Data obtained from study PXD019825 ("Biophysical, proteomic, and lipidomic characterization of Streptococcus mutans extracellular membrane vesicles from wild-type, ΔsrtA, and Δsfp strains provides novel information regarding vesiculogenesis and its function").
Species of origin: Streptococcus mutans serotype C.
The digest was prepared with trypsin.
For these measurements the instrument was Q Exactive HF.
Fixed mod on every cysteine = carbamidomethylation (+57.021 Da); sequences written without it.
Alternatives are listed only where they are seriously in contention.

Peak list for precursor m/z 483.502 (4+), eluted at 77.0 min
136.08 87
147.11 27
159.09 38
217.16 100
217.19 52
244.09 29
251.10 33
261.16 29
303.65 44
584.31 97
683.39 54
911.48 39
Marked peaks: 147.11 [y1], 261.16 [y3], 584.31 [y6], 683.39 [y7], 911.48 [y9], 244.09 [int. QD], 136.08 [immonium Y]
Likeliest peptide: AKDYTELAQDIVSHVGGK [0.90]
Molecular formula: C84H135N23O29 | Monoisotopic mass: 1929.9796 Da | Observed mass: 1929.979 Da | Residues whose order the peaks leave open: A1-Q9, D10-I11, S13-V15